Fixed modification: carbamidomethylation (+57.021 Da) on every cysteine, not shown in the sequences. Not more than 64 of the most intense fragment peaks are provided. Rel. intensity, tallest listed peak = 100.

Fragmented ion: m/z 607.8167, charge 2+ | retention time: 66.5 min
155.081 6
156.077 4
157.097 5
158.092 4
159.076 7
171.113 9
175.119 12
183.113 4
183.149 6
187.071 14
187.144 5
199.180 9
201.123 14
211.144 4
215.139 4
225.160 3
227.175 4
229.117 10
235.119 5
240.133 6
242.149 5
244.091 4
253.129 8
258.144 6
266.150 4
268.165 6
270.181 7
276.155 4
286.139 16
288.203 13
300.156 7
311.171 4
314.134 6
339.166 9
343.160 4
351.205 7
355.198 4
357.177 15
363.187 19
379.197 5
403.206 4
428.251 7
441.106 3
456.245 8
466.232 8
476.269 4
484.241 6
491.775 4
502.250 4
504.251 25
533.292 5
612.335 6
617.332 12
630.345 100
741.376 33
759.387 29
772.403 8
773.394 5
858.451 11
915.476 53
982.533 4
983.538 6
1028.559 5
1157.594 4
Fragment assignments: y2 +EK (276.16) | y3 +S (363.19) | y4 +L (476.27) | y5 +G (533.29) | y6 +P (630.35) | y7 +E (759.39) | y8 +V (858.45) | y9 +G (915.48) | y10 +L (1028.56) | b2 +AD (187.07) | b3 +L (300.16) | b4 +G (357.18) | b5 +V (456.25) | y2-H2O (258.14) | y6-H2O (612.34) | y7-H2O (741.38) | b4-H2O (339.17) | a2 (159.08) | a5 (428.25) | int. PG (155.08) | int. GV (157.10) | int. LG (171.11) | int. LS-H2O (183.11) | int. LS (201.12) | int. DL (229.12) | int. PGL (268.17) | int. LGV (270.18) | int. DLG (286.14) | int. PGLS (355.20) | int. PGLSE (484.24)
Assignment: ADLGVEPGLSEK
Probability correct: 99%
Modified residues: none | Formula: C52H87N13O20 | Calculated monoisotopic mass: 1213.6190 Da | Precursor error: -0.2 ppm | Backbone bonds with an ion: 9 of 11 | Protein match: TfoX N-terminal domain-containing protein (SPO2347, Q5LQY5) | Position in protein: 13-24 | Protein's organism: Ruegeria pomeroyi

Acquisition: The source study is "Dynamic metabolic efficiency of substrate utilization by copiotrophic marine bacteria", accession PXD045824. Species listed for the study: Alteromonas macleodii and Ruegeria pomeroyi DSS-3. Conditions of this sample: strain: DSS-3; material: cells; medium: acetate. Proteolysis was carried out with trypsin. The mass spectrometer used for acquisition was Orbitrap Fusion.